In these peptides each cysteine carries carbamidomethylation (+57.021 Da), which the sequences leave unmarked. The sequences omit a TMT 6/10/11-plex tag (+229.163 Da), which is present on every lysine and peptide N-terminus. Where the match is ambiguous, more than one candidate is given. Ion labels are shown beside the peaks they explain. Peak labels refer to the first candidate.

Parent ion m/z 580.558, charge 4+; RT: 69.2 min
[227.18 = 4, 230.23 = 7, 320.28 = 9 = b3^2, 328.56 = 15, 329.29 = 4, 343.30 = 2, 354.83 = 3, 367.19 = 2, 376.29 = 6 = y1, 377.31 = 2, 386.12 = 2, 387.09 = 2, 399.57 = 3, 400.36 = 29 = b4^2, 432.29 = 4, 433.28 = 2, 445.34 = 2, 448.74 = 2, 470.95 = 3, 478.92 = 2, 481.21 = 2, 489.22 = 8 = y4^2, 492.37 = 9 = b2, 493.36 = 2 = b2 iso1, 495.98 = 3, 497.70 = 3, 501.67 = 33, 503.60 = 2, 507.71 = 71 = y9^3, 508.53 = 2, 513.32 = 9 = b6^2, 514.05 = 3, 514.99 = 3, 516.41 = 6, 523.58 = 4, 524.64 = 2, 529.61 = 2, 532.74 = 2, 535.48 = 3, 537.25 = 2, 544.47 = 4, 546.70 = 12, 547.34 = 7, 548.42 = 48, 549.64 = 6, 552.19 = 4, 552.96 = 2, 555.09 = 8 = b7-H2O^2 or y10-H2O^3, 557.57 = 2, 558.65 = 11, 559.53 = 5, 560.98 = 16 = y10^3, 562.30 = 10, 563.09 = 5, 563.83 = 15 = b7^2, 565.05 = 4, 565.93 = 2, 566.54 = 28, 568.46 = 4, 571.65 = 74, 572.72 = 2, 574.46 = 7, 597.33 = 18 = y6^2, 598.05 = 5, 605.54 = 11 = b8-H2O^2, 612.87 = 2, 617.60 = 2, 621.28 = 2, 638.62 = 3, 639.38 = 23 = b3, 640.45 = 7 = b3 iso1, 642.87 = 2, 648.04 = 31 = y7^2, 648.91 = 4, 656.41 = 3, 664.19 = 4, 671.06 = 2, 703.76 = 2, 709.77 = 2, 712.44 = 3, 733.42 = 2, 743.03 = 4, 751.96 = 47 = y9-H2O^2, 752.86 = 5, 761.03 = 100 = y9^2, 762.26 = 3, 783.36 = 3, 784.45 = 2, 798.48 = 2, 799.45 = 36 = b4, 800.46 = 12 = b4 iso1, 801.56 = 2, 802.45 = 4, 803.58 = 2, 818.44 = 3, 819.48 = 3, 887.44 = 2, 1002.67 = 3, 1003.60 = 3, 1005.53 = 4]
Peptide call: YVFCPETTDDEKK - 99%
Modifications: only the fixed ones; Chemical formula: C95[13C]12H166N19[15N]3O32S; Calculated mass: 2318.2073 Da; Matched intensity: 51%; Bonds covered: 7 of 12; Protein: Rab5 GDP/GTP exchange factor (RABGEF1, Q9UJ41); Position in protein: 222-234; Taxon: Homo sapiens; Order not fixed by the main ion series: Y1-V2, P5-E6, T8-D9, D10-K12

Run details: Organism of origin: Homo sapiens. Sample details: fraction: 5. The peptides result from digestion with trypsin. Which instrument and fragmentation? Orbitrap Fusion Lumos and CID. Low-resolution MS/MS; allow 0.5 m/z on fragment masses.